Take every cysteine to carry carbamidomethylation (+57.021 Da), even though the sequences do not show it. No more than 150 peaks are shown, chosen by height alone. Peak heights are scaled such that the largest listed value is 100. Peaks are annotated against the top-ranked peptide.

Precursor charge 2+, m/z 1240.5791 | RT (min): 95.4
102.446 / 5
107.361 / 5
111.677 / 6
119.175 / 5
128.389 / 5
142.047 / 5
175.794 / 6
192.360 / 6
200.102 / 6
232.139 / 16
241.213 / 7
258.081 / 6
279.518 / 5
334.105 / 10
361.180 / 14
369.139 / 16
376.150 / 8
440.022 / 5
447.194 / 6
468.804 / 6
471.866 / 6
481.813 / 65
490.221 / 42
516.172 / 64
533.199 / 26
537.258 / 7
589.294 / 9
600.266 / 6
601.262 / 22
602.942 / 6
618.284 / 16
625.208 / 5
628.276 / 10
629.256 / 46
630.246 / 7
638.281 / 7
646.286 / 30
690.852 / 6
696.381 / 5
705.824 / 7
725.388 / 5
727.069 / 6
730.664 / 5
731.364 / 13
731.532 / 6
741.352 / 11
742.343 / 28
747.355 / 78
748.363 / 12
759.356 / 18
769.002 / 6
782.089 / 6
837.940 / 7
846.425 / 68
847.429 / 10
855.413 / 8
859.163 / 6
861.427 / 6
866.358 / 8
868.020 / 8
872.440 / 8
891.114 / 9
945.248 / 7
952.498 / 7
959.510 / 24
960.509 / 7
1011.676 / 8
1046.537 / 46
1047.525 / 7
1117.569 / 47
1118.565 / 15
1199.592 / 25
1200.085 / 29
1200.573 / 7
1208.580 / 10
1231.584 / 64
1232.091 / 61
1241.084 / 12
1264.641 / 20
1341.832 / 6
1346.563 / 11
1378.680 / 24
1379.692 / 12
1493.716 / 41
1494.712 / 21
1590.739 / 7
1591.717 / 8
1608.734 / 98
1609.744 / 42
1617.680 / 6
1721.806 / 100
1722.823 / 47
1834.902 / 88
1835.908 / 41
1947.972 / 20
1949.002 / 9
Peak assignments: [(232.139, "y2"), (361.180, "y3"), (490.221, "y4"), (589.294, "y5"), (747.355, "y7"), (846.425, "y8"), (959.510, "y9"), (1046.537, "y10"), (1117.569, "y11"), (1264.641, "y12"), (1378.680, "y13"), (1493.716, "y14"), (1608.734, "y15"), (1721.806, "y16"), (1834.902, "y17"), (1590.739, "y15-H2O"), (1591.717, "y15-NH3"), (1617.680, "b15-NH3"), (748.363, "y7 M+1"), (847.429, "y8 M+1"), (960.509, "y9 M+1"), (1118.565, "y11 M+1"), (1379.692, "y13 M+1"), (1494.712, "y14 M+1"), (1609.744, "y15 M+1"), (1722.823, "y16 M+1"), (1835.908, "y17 M+1")]
Peptide call: (+43.01)-N(+0.98)AADMVLLDDNFASIVTGVEEGR
Est. probability: 70%
Other candidates: (+43.01)-NAADMVLLDDNFASIVTGVEEGR picked at isotope +1 (30%)
The 1 Da shift has two readings: isotope or deamidation.
Source protein: Potassium-transporting ATPase alpha chain 2 (ATP12A, P54707)
Observed mass: 2479.144 Da

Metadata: The sample was sourced from Homo sapiens. Digest: trypsin. Ions fragmented via HCD.